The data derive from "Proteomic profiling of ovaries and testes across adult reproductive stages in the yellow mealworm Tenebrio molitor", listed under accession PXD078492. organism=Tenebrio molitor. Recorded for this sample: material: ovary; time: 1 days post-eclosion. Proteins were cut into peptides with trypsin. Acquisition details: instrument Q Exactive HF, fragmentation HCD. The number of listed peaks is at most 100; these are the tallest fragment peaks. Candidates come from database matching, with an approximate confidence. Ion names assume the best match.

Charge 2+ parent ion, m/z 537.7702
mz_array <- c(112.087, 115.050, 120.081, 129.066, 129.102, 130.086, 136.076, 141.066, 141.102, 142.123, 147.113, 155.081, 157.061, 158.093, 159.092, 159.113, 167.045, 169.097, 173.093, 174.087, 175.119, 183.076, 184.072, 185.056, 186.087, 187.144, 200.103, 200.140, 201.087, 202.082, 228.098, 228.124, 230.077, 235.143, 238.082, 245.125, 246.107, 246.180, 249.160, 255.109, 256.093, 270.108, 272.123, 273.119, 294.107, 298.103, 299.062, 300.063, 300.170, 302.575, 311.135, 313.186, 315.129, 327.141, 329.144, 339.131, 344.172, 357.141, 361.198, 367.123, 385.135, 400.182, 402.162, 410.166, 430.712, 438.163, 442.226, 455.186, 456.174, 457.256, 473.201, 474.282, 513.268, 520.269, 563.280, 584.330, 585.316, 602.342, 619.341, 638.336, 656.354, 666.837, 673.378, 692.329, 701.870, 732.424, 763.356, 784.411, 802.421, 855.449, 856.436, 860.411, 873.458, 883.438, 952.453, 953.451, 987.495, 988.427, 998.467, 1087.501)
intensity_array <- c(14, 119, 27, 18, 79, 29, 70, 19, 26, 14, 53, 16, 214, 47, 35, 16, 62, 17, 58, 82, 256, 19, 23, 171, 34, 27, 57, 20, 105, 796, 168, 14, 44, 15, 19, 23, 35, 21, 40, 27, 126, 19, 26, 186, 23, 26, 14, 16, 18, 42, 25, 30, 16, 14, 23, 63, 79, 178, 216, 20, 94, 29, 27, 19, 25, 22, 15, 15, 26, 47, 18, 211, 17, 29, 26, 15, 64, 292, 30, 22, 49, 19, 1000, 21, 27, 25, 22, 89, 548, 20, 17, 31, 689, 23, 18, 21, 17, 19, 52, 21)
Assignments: {"y1": 175.119, "y2": 361.198, "y3": 474.282, "y4": 602.342, "y5": 673.378, "y6": 802.421, "y7": 873.458, "y8": 987.495, "b2": 202.082, "b3": 273.119, "b4": 402.162, "b5": 473.201, "y1-NH3": 158.093, "y2-NH3": 344.172, "y3-NH3": 457.256, "y4-H2O": 584.330, "y4-NH3": 585.316, "y5-NH3": 656.354, "y6-H2O": 784.411, "y7-H2O": 855.449, "y7-NH3": 856.436, "b2-H2O": 184.072, "b2-NH3": 185.056, "b3-H2O": 255.109, "b3-NH3": 256.093, "b4-NH3": 385.135, "b5-H2O": 455.186, "b5-NH3": 456.174, "a2": 174.087, "a3": 245.125, "internal AE-CO": 173.093, "internal AE-H2O": 183.076, "internal NA": 186.087, "internal AQ": 200.103, "internal AE": 201.087, "internal AEA": 272.123, "internal LW": 300.170, "internal EAQ-H2O": 311.135, "internal AQL": 313.186, "internal NAE": 315.129, "internal EAQ": 329.144, "internal AEAQ": 400.182, "internal EAQL": 442.226, "imm. R-NH3": 112.087, "imm. W": 159.092}
Rank 1: SNAEAQLWR
Estimated probability: 0.99
Mods: none | Chemical formula: C46H71N15O15 | Matched intensity: 73% | Protein match: Myosin heavy chain, muscle (GEV33_005107, A0A8J6HQ90) | Taxon: Tenebrio molitor | Residues the ladder does not order: none